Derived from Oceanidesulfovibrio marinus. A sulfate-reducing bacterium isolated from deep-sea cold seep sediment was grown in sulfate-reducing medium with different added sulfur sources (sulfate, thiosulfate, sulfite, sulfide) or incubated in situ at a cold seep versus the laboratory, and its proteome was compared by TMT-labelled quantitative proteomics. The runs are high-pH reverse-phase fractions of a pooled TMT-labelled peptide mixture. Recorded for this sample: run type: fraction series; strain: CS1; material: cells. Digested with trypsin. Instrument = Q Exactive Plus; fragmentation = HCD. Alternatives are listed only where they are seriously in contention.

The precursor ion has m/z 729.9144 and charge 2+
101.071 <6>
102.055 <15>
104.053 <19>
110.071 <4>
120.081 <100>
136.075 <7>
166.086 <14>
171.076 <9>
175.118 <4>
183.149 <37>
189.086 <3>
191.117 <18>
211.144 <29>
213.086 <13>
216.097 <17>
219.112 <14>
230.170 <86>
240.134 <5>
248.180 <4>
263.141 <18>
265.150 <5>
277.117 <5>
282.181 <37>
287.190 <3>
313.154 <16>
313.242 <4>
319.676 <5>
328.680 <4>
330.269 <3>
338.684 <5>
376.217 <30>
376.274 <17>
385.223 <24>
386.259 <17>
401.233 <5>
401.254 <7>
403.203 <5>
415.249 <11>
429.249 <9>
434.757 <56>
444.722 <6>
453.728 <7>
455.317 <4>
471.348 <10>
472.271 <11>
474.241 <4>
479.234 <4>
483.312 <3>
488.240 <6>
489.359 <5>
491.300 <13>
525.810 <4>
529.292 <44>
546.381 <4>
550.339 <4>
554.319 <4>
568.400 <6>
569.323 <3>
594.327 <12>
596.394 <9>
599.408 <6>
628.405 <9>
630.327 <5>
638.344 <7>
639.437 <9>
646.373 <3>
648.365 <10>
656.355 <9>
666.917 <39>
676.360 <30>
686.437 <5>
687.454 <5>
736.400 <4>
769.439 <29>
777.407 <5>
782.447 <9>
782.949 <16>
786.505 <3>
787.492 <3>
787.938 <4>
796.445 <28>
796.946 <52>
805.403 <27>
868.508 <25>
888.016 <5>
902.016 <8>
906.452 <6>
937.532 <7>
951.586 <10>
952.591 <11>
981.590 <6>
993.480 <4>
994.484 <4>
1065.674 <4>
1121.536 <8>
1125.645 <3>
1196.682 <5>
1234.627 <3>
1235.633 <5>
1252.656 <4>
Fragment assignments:
m/z 263.141: y2+ +ML
m/z 415.249: b2+ +[TMT6plex]-AN
m/z 569.323: b4+ +PG
m/z 656.355: b5+ +S
m/z 769.439: b6+ +L
m/z 868.508: b7+ +V
m/z 981.590: b8+ +L
m/z 1125.645: b10+ +SG
m/z 1196.682: b11+ +A
m/z 638.344: b5-H2O+
m/z 104.053: imm. M
m/z 230.170: intact tag
Top hit: [TMT6plex]-ANPGSLVLSGAML (0.90)
Modifications: a TMT 6/10/11-plex tag on the N-terminus
Elemental formula: C61[13C]4H112N15[15N]O19S
Intensity explained: 17%
Bond coverage: 8 of 12
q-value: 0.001
Termini: one end was not made by the enzyme
Residues the ladder does not order: A1-N2, P3-G4, S9-G10, M12-L13